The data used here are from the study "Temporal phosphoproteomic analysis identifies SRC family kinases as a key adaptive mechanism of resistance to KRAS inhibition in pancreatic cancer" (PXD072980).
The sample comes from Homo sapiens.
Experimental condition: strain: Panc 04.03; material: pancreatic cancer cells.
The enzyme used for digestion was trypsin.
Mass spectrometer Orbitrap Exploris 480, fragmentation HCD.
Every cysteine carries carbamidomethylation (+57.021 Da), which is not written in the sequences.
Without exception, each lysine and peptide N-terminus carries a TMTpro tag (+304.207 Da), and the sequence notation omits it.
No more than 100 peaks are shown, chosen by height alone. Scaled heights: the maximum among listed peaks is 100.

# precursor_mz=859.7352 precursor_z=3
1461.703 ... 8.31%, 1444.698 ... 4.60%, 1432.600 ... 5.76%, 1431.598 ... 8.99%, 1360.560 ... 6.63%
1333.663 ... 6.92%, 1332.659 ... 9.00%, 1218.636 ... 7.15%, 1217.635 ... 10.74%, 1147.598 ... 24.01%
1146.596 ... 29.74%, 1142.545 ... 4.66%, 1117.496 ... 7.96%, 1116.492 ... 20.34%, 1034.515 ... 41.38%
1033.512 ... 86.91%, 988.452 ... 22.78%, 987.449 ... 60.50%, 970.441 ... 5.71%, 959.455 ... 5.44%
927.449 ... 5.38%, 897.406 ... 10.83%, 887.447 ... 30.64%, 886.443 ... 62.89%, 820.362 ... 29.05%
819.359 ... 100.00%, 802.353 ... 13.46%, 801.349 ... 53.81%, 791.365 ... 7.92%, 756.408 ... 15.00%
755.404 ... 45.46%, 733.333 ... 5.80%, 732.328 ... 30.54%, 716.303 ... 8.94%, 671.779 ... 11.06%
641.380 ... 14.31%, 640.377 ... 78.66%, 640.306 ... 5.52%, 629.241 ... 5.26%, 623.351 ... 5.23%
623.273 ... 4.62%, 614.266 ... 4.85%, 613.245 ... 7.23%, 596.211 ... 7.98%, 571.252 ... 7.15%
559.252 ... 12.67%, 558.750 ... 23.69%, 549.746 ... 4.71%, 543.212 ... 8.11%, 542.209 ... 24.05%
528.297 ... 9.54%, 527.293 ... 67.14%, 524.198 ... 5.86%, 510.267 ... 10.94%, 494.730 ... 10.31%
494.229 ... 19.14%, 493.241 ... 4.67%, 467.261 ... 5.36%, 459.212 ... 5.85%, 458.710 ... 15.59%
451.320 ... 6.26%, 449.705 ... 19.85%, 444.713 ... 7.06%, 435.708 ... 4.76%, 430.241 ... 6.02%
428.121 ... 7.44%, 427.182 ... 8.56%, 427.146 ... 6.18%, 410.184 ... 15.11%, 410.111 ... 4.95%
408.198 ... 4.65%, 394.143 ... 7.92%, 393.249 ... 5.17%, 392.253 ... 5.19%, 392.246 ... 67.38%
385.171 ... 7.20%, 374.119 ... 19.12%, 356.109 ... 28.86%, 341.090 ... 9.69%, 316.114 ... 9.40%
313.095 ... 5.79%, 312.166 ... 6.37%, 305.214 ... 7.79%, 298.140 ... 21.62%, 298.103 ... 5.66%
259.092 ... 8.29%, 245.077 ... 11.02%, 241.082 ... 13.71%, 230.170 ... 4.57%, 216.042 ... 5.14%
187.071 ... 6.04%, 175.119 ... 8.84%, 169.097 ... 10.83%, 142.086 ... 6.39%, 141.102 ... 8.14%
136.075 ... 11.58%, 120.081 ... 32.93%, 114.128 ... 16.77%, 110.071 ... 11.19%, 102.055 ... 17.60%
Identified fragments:
819.36 → b4
1033.51 → y9
640.38 → y6
392.25 → b1
527.29 → y5
886.44 → y8
987.45 → b6
801.35 → b4-H2O
755.40 → y7
1034.52 → y9 isotope
120.08 → immonium F
887.45 → y8 isotope
732.33 → b3
1146.60 → y10
820.36 → b4 isotope
356.11 → int(EED-H2O)
542.21 → int(PAEED)
1147.60 → y10 isotope
988.45 → b6 isotope
298.14 → int(PAE)
1116.49 → b7
374.12 → int(EED)
102.06 → immonium E
756.41 → y7 isotope
641.38 → y6 isotope
241.08 → int(EE-H2O)
802.35 → b4-H2O isotope
136.08 → immonium Y
245.08 → int(ED)
510.27 → y5-NH3
169.10 → int(PA)
1217.64 → y11
341.09 → int(PY(+79.97))
528.30 → y5 isotope
316.11 → int(EDA)
1332.66 → y12
1431.60 → b10
175.12 → y1
427.18 → int(PAEE)
1461.70 → y13
259.09 → int(EE)
141.10 → int(PA-CO)
543.21 → int(PAEED) isotope
596.21 → int(PY(+79.97)SPA)
1117.50 → b7 isotope
791.37 → a4
394.14 → int(FMD)
305.21 → intact tag
428.12 → int(PY(+79.97)S)
613.25 → int(PAEEDA)
385.17 → int(SPAE)
1218.64 → y11 isotope
1333.66 → y12 isotope
1360.56 → b9
312.17 → y3-NH3
187.07 → int(DA)
430.24 → y4
733.33 → b3 isotope
313.10 → int(PY(+79.97)-CO)
1432.60 → b10 isotope
298.10 → int(EDA-H2O)
959.46 → a6
623.35 → y6-NH3
393.25 → b1 isotope
216.04 → immonium Y(ph)
410.11 → int(PY(+79.97)S-H2O)
Peptide: SPY(+79.97)SPAEEDALFMDLPTGPR, probability 0.99
Modified residues: phosphorylation on Y3 | Formula: C105[13C]7H171N24[15N]2O39PS | Error: +0.3 ppm | Explained intensity: 82% | Protein match: Pleckstrin homology domain-containing family A member 7 (PLEKHA7, Q6IQ23) | Observed mass: 2576.184 Da | Order not fixed by the main ion series: P2-Y3, P5-A6, T17-P19